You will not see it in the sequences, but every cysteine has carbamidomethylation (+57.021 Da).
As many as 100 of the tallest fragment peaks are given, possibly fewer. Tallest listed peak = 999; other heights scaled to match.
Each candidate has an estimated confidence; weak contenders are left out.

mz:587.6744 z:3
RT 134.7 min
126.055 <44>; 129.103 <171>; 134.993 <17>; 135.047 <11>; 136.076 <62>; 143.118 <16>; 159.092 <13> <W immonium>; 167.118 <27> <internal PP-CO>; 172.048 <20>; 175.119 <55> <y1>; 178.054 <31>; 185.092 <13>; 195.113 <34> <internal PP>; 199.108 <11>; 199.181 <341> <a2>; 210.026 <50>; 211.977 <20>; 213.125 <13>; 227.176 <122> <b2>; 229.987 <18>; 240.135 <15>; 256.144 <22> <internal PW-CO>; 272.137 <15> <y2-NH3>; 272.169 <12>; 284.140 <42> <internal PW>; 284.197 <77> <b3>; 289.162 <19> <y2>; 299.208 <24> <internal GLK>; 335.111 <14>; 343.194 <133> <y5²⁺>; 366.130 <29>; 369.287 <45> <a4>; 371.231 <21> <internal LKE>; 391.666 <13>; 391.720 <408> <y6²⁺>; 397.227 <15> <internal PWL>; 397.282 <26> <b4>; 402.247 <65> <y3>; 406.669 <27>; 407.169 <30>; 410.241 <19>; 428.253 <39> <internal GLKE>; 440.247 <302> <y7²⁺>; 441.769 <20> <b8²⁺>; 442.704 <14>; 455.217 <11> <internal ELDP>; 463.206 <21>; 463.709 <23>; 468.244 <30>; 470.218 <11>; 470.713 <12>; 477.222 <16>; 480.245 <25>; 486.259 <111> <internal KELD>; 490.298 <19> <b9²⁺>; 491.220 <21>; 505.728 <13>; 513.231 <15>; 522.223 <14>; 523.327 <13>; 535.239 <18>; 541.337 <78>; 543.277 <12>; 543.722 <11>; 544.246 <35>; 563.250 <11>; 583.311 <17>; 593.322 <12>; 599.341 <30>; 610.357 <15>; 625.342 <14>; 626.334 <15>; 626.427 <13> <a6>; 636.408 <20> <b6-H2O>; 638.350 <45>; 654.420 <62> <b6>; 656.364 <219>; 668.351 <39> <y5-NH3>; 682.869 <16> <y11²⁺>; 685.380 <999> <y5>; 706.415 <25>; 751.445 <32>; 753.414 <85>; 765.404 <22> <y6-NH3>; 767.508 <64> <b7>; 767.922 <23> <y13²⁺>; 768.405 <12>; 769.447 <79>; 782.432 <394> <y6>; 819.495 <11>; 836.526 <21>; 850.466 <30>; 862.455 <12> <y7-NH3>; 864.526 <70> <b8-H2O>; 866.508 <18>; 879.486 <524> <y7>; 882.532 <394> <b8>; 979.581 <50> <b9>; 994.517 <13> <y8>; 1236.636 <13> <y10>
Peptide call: LLGLKELDPPPWLNR
Certainty: 99%
Monoisotopic mass: 1759.9985 Da; Matched intensity: 73%; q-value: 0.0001; Precursor neutral mass: 1760.001 Da

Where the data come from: Sample: Arabidopsis thaliana. Co-immunoprecipitation with tagged NEXT complex subunits (ZCCHC8A, ZCCHC8B, RBM7) and SERRATE from Arabidopsis flowers was used to identify interaction partners, compared with control IPs in wild-type Col-0. The study tests whether SERRATE recruits the nuclear exosome targeting complex to degrade primary miRNA precursors. Flowers ground in liquid nitrogen, lysed, anti-GFP or anti-FLAG magnetic microbead IP (μMACS), elution, trypsin digestion; nanoLC-MS/MS on EASY-nanoLC-1000 with Q Exactive Plus; Mascot/Proline, spectral counting. The peptides result from digestion with trypsin.